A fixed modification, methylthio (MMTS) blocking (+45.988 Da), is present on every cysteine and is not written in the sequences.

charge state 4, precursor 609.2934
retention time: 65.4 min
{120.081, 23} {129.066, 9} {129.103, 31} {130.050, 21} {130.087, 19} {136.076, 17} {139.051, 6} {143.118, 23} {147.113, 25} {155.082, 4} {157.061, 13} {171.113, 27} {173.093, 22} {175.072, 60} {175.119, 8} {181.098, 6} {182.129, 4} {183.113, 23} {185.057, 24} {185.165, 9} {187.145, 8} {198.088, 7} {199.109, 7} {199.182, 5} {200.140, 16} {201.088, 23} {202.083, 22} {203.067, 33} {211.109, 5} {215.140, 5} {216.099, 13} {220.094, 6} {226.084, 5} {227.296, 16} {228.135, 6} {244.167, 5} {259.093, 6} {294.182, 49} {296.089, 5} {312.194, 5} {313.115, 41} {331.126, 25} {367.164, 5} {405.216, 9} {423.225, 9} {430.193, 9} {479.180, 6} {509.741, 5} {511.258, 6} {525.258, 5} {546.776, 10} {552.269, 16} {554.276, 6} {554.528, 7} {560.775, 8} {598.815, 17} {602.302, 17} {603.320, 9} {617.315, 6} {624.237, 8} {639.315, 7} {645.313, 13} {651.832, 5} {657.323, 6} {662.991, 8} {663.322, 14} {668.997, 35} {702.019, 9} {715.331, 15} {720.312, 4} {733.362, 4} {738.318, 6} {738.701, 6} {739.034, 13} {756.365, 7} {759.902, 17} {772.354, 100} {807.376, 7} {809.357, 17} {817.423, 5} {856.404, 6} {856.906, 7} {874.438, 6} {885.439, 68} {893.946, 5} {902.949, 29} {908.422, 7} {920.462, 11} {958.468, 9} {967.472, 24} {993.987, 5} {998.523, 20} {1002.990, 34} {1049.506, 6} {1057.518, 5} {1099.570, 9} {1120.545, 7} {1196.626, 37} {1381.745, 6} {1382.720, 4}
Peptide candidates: {"DSQVAEGNDHGKPTLLGYEEFK": "99%"}
Mods: none | Molecular formula: C106H160N28O38 | Theoretical neutral mass: 2433.1448 Da | Bond coverage: 19 of 21 | Measured neutral mass: 2433.144 Da
Assigned peaks:
Imm-F	120.081
y1-H2O	129.103
y1-NH3	130.087
Imm-Y	136.076
internal VA-CO	143.118
y1	147.113
internal VA	171.113
internal AE-CO	173.093
a2	175.072
internal PT-H2O	181.098
b2-H2O	185.057
internal TL-CO	187.145
internal SQ-H2O	198.088
internal PT	199.109
internal QV-CO	200.140
internal AE	201.088
b2	203.067
internal TL	215.140
internal SQ	216.099
internal QV	228.135
internal EE	259.093
y2	294.182
internal PTL	312.194
b3-H2O	313.115
b3	331.126
y3-H2O	405.216
y3	423.225
b4	430.193
internal GYEE	479.180
y4	552.269
y10++	598.815
y16+++	602.302
y17+++	645.313
y18+++	668.997
y19+++	702.019
y5	715.331
y13++	759.902
y6	772.354
y14++	817.423
y15++	874.438
y7	885.439
y16-H2O++	893.946
y16++	902.949
y17-H2O++	958.468
y17++	967.472
y18-H2O++	993.987
y8	998.523
y18++	1002.990
y9	1099.570
y10	1196.626
y12	1381.745

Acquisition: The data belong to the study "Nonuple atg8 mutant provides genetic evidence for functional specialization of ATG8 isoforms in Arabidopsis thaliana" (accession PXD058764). The analysed material came from Arabidopsis thaliana. Conditions of this sample: strain: Col-0; material: seedlings, 7-day-old; extract: streptavidin pull-down of biotinylated proteins, on-bead trypsin digest. The digest was prepared with trypsin. The mass spectrometer used was Orbitrap Exploris 480, with HCD as the fragmentation method.